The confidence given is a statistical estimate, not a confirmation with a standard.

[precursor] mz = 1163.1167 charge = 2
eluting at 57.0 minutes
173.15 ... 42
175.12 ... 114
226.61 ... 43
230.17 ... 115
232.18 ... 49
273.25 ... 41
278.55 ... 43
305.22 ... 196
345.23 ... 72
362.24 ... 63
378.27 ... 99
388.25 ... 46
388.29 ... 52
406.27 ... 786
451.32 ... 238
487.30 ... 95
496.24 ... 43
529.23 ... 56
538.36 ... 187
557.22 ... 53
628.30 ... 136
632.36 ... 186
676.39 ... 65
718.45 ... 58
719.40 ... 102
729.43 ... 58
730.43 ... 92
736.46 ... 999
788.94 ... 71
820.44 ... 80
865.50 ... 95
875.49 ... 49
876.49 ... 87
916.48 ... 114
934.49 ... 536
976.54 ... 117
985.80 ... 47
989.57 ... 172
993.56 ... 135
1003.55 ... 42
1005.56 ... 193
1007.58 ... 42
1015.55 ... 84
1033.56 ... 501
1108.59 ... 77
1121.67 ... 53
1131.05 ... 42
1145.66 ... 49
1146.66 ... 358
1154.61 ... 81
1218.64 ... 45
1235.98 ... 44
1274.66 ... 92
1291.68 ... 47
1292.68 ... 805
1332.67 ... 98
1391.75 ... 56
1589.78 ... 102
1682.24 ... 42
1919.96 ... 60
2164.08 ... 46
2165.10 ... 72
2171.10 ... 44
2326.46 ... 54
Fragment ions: 451.32: y1 +K[+304.2071]; 538.36: y2 +S; 736.46: y4 +PT; 865.50: y5 +E; 993.56: y6 +Q; 1108.59: y7 +D; 1292.68: y9 +PS; 1391.75: y10 +V; 1919.96: y15; 406.27: b1 +[+304.2071]-T; 632.36: b3 +PE; 719.40: b4 +S; 820.44: b5 +T; 934.49: b6 +N; 1033.56: b7 +V; 1332.67: b10 +PSD; 1589.78: b12 +QE; 718.45: y4-H2O; 976.54: y6-NH3; 1274.66: y9-H2O; 916.48: b6-H2O; 1015.55: b7-H2O; 378.27: a1; 1005.56: a7; 1154.61: parent-NH3²⁺; 529.23: internal PESTN; 557.22: internal PSDQE; 628.30: internal PESTNV; 305.22: intact tag
Call: [+304.2071]-TPESTNVPSDQEPTSK[+304.2071]
Est. probability: 99%
Mass error: +8.4 ppm
Backbone bonds with an ion: 12 of 15
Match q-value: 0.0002
From protein: Pericentriolar material 1 protein (Pcm1, Q9R0L6)
Organism: Mus musculus
Order not fixed by the main ion series: P2-E3, P8-S9, P13-T14

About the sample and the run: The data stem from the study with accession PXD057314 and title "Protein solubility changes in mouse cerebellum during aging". Material from Mus musculus was analysed. The study examines how protein solubility in mouse cerebellum changes with age, profiling soluble and insoluble (insolubilome) tissue fractions. Samples were pooled in one 18-plex TMT set, and each run is one basic pH reverse phase fraction of that pooled mix. Sample conditions: run type: fraction series; material: cerebellum; fraction: 42. Digested with trypsin. The instrument was Orbitrap Exploris 480, and the fragmentation method was HCD.